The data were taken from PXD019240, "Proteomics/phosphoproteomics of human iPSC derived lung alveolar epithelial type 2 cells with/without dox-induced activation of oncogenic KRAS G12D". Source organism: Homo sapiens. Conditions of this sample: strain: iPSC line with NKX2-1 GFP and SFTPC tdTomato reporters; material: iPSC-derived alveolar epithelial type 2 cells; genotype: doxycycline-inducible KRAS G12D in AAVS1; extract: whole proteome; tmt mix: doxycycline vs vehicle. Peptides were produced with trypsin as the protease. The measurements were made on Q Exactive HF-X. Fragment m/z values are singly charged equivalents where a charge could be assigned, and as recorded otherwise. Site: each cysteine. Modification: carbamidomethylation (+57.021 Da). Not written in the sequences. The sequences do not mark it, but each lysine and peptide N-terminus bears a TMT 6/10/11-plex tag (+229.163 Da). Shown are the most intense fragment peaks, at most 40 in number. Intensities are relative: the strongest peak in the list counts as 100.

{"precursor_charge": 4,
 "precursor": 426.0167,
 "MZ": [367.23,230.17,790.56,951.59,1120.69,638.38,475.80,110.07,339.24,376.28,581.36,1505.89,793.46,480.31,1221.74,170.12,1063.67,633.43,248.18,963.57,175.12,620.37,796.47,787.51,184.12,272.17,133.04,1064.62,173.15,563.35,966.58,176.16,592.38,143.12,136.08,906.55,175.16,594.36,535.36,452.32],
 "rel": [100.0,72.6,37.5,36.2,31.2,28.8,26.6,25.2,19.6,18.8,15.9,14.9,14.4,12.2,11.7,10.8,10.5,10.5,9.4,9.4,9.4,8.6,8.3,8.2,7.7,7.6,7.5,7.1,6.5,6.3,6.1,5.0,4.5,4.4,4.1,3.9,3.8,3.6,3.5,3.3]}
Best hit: HITGLCGKK
Reliability: 99%
Next best: -
Calculated monoisotopic mass: 1700.0376 Da
Error: +0.1 ppm
Bond coverage: 7 of 8
Source protein: Small ribosomal subunit protein bS18m (MRPS18C, Q9Y3D5)
Location: 95-103
Species: Homo sapiens
Labelled peaks:
- y1+ +K, 376.28
- y3+ +GK, 790.56
- y4++ +C, 475.80
- y5+ +L, 1063.67
- y6+ +G, 1120.69
- y7+ +T, 1221.74
- b1+ +H, 367.23
- b1++, 184.12
- b2+ +I, 480.31
- b3+ +T, 581.36
- b4+ +G, 638.38
- b3-H2O+, 563.35
- b4-H2O+, 620.37
- a1+, 339.24
- a2+, 452.32
- Imm-H, 110.07
- Imm-C(cam), 133.04
- cleaved tag, 230.17